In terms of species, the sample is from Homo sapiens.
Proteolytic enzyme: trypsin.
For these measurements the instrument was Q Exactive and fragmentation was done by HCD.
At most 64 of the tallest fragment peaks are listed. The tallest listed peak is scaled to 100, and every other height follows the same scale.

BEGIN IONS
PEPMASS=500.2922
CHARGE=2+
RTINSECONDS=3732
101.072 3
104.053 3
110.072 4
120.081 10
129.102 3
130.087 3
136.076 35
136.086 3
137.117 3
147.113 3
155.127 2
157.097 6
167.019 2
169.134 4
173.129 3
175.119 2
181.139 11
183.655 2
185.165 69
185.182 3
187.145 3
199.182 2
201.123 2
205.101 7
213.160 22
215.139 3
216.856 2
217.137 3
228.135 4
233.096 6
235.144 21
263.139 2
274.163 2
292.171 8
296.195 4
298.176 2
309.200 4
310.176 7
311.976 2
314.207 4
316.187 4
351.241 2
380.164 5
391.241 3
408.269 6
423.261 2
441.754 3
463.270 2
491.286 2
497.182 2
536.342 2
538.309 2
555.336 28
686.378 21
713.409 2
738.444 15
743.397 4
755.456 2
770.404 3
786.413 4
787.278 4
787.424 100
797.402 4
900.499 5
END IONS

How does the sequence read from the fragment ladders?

The uncharged mass of the precursor at m/z 500.2922 (2+) is 998.570 Da.

y series, C-terminal residue first, counted from water plus a proton (19.018):
y1 181.139: +162.121 = R(+6.02)
y2 309.200: +128.061 = Q
y3 408.269: +99.069 = V
y4 555.336: +147.067 = F
y5 686.378: +131.042 = M
y6 787.424: +101.046 = T
y7 900.499: +113.075 = L/I
Step from the last y ion to MH+: 99.08 = V

b ions: N-terminus first, starting mass one proton (1.007):
b2 213.160: +212.153 = a gap that could be L/I + V
b3 314.207: +101.047 = T

With a calculated mass of 998.568 Da, VITMFVQR(+6) is the matched peptide. Note that the steps do not separate L from I.

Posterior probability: 0.99
Annotated peaks: [(101.072, "immonium Q"), (104.053, "immonium M"), (120.081, "immonium F"), (181.139, "y1"), (185.165, "a2"), (187.145, "int IT-CO"), (205.101, "int TM-CO"), (213.160, "b2"), (215.139, "int IT"), (228.135, "int VQ"), (233.096, "int TM"), (292.171, "y2-NH3"), (296.195, "b3-H2O"), (309.200, "y2"), (314.207, "b3"), (380.164, "int TMF"), (391.241, "y3-NH3"), (408.269, "y3"), (441.754, "y7-H2O++"), (491.286, "parent-H2O++"), (538.309, "y4-NH3"), (555.336, "y4"), (686.378, "y5"), (770.404, "y6-NH3"), (787.424, "y6"), (900.499, "y7")]